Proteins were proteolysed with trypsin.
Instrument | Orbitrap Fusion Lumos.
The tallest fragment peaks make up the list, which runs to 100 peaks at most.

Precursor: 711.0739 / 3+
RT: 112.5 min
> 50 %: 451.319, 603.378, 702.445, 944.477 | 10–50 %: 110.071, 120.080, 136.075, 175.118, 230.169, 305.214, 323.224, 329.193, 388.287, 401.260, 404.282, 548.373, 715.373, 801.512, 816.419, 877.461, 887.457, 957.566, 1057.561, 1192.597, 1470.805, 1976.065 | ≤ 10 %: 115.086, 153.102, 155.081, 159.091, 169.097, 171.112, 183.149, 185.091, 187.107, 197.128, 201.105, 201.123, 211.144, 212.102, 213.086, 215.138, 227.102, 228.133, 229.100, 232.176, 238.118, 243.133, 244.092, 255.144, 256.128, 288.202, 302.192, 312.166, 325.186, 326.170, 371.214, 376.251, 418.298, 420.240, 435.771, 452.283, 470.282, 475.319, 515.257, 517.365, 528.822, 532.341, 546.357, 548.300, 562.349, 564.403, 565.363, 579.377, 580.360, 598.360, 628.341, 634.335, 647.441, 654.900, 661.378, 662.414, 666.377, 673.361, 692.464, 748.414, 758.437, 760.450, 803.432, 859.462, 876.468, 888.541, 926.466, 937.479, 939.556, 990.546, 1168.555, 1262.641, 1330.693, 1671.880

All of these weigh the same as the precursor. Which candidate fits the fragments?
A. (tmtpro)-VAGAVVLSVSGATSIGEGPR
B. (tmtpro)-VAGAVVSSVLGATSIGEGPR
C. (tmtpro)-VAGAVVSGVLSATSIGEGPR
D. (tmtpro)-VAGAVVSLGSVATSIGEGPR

Answer: B, (tmtpro)-VAGAVVSSVLGATSIGEGPR. The matched b and y ions number 15 for A, 17 for B, 15 for C and 15 for D.

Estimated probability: 0.99
Marked peaks: internal GP (155.081), internal VS-H2O (169.097), internal AV (171.112), y1 (175.118), internal VS (187.107), internal SI (201.123), internal GAV (228.133), internal GEG (244.092), y2-NH3 (255.144), intact tag (305.214), y3-NH3 (312.166), y3 (329.193), b1 (404.282), b2 (475.319), y5 (515.257), b3 (532.341), b4 (603.378), y6 (628.341), b5 (702.445), y7 (715.373), b6 (801.512), y8 (816.419), y9 (887.457), b7 (888.541), y10-H2O (926.466), y10 (944.477), b8-H2O (957.566), y11 (1057.561), y14 (1330.693)